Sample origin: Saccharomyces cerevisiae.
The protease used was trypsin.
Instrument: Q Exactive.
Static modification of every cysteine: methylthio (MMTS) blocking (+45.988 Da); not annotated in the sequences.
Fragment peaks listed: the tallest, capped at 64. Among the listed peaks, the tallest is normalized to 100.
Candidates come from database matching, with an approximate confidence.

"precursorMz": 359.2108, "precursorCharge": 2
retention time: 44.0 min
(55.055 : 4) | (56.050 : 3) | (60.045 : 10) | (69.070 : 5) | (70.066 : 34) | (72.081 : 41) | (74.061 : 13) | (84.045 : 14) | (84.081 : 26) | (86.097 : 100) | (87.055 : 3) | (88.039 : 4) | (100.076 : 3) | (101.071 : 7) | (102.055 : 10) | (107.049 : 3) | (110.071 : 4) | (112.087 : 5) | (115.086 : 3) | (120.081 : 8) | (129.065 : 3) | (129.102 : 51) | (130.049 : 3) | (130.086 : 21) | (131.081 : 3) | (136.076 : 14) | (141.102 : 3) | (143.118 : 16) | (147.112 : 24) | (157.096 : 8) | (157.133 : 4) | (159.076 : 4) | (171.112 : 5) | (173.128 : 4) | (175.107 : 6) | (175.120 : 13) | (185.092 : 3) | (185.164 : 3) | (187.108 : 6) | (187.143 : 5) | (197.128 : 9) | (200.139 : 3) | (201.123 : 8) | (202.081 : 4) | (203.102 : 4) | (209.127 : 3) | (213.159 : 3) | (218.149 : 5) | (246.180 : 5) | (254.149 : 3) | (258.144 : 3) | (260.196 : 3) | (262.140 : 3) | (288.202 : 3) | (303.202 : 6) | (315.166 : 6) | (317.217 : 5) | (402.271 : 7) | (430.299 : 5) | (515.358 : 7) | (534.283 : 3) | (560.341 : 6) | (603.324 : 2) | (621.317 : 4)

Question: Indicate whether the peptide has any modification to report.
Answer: Yes. Modification list: acetylation on the N-terminus.

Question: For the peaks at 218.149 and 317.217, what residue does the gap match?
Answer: That is a gap of 99.068, so it matches valine (V) (residue mass 99.068).

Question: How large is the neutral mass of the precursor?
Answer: The calculation (m/z − 1.00728) × 2 returns 716.407 Da.

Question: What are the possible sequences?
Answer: (ac)-SSAIVAK [high] / AESIVAK [very low]
The fragments do not clearly separate these candidates.

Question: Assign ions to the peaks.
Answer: 60.045 imm S, 72.081 imm V, 84.081 imm K-NH3, 86.097 imm L/I, 102.055 a(1), 129.102 y(1)-H2O, 130.049 b(1), 130.086 y(1)-NH3, 147.112 y(1), 200.139 y(2)-H2O, 201.123 y(2)-NH3, 218.149 y(2), 317.217 y(3), 430.299 y(4)

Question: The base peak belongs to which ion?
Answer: The m/z 86.097 peak is imm L/I, meaning the immonium ion of leucine or isoleucine.

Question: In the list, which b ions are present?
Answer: b1.

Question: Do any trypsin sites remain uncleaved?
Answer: There are none.